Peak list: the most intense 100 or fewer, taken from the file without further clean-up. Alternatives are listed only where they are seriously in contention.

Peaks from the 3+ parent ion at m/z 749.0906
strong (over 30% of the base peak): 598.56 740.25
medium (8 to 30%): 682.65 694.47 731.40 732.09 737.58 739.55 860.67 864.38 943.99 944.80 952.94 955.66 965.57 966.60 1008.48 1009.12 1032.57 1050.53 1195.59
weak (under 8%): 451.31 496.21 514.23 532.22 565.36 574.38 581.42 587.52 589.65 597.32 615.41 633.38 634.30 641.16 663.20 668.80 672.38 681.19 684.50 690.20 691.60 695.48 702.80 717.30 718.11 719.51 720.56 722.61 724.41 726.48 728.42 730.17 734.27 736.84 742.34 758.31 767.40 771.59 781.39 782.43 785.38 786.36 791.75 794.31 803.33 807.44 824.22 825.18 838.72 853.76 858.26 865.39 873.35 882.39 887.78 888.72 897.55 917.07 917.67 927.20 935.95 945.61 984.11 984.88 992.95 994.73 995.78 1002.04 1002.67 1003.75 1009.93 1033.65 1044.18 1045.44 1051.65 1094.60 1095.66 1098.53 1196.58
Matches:
#1 EIVALDKLPAPPETSNPIVNK (probable)
Elemental formula: C101H169N25O32; Theoretical neutral mass: 2244.2365 Da; Cleavages seen: 6 of 20; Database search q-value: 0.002
Peaks accounted for:
- 598.56: y11^2
- 682.65: y13^2
- 684.50: y6
- 860.67: y16^2
- 864.38: b8-H2O
- 865.39: b8-H2O iso1
- 952.94: y18^2
- 1032.57: b10-H2O
- 1033.65: b10-H2O iso1
- 1050.53: b10 or b20^2
- 1098.53: y10
- 1195.59: y11
- 1196.58: y11 iso1

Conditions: Species listed for the study: Bathymodiolus thermophilus and Bathymodiolus azoricus. Sample details: material: gill tissue. Digestion of the proteins employed trypsin. Fragments were measured at unit resolution, so match them within 0.5 m/z.